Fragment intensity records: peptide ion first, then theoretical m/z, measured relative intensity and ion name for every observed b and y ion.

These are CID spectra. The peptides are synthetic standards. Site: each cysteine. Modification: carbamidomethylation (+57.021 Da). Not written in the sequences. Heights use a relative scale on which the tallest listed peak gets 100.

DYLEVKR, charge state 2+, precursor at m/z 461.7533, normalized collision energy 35
175.12 9 y1
266.17 1 y4++
279.10 38 b2
303.21 9 y2
322.71 46 y5++
392.18 10 b3
402.28 36 y3
404.24 100 y6++
521.22 8 b4
531.32 81 y4
620.29 4 b5
644.41 76 y5

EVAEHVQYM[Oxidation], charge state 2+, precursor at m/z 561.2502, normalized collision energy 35
166.05 13 y1
229.12 3 b2
329.12 100 y2
429.20 1 b4
447.19 9 y7++
457.18 7 y3
478.73 2 b8++
665.33 7 b6
693.30 4 y5
793.38 46 b7
822.35 4 y6
893.38 17 y7
956.45 22 b8

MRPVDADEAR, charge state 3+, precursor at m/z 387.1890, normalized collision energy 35
175.12 6 y1
188.10 2 y3++
242.64 3 b4++
246.16 50 y2
281.14 37 y5++
288.15 23 b2
300.15 47 b5++
335.67 69 b6++
338.65 14 y6++
375.20 100 y3
393.18 6 b7++
436.71 17 y8++
457.71 29 b8++
484.27 21 b4
490.23 64 y4
493.22 4 b9++
514.76 27 y9++
561.26 23 y5
599.30 38 b5
670.33 12 b6
676.29 5 y6
785.36 2 b7

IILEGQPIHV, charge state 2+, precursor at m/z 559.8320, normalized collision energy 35
227.18 29 b2
255.15 4 y2
340.26 11 b3
390.21 1 y7++
446.75 52 y8++
465.28 49 y4
469.30 20 b4
501.29 72 b9++
503.29 11 y9++
526.32 6 b5
593.34 4 y5
650.36 42 y6
654.38 26 b6
751.43 2 b7
779.40 39 y7
864.52 4 b8
892.49 100 y8
1001.58 2 b9
1005.57 2 y9

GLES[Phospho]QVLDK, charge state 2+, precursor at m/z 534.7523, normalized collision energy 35
171.11 5 b2
237.65 9 y4++
262.14 28 y2
300.16 5 b3
301.68 3 y5++
375.22 32 y3
385.18 3 y6++
449.70 22 y7++
467.15 14 b4
474.29 13 y4
506.24 100 y8++
595.21 3 b5
602.35 43 y5
694.28 15 b6
769.35 11 y6
807.36 17 b7
898.39 8 y7
922.39 16 b8

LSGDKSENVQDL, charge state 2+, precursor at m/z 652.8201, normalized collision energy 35
201.12 3 b2
247.13 9 y2
373.17 4 b4
375.19 14 y3
465.73 6 b9++
474.26 7 y4
501.27 5 b5
524.25 1 y9++
529.76 22 b10++
552.76 6 y10++
587.27 100 b11++
588.30 24 y5
596.28 11 y11++
717.34 9 y6
804.37 4 y7
831.38 11 b8
930.45 41 b9
932.47 7 y8
1058.51 25 b10
1104.52 6 y10
1173.54 1 b11
1191.55 1 y11

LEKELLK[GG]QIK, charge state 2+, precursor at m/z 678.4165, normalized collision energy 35
243.13 3 b2
260.20 2 y2
363.72 23 b6++
371.23 14 b3
372.24 2 y5++
388.26 7 y3
484.79 2 b7++
493.31 3 y7++
500.27 23 b4
548.82 11 b8++
557.35 100 y8++
605.36 9 b9++
613.36 20 b5
621.87 47 y9++
630.39 40 y4
726.44 18 b6
743.48 36 y5
856.56 37 y6
968.58 19 b7
985.60 37 y7
1096.64 7 b8
1113.70 11 y8
1209.72 16 b9
1242.74 6 y9